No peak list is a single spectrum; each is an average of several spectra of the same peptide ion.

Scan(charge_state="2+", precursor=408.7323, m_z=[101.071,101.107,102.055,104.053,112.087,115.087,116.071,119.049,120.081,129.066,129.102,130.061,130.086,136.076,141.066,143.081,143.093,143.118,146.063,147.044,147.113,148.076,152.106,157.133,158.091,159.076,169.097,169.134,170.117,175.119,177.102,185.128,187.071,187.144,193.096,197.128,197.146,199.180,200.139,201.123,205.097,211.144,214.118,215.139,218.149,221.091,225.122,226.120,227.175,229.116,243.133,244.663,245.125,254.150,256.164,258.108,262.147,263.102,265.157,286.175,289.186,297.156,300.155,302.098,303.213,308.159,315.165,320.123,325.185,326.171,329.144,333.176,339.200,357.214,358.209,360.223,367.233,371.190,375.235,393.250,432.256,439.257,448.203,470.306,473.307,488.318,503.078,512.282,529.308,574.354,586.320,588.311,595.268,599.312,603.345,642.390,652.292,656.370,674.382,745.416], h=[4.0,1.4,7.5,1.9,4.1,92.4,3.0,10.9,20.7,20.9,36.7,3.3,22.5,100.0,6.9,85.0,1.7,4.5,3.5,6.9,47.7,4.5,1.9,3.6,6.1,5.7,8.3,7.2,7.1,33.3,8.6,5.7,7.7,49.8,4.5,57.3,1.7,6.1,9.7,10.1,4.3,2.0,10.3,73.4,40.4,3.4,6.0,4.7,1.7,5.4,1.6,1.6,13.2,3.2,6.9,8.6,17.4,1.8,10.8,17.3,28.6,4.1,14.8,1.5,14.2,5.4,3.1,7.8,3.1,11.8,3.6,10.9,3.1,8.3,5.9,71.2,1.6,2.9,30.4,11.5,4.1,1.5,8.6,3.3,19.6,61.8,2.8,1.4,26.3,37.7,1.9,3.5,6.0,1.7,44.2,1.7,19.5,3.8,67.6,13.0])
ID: AAADLISR, likely; else AAADIA(+42.05)SR, long shot
What each peak is, assuming the first: 112.087 -> R-17 immonium; 115.087 -> a2; 143.081 -> b2; 158.091 -> y1-17; 175.119 -> y1; 214.118 -> b3; 244.663 -> y4^2+; 245.125 -> y2-17; 258.108 -> internal AAD; 262.147 -> y2; 300.155 -> internal ADL; 329.144 -> b4; 358.209 -> y3-17; 371.190 -> internal AADL; 375.235 -> y3; 470.306 -> y4-18; 488.318 -> y4; 586.320 -> y5-17; 603.345 -> y5; 656.370 -> y6-18; 674.382 -> y6; 745.416 -> y7

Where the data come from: The biological material was derived from Escherichia coli. The method of fragmentation was HCD.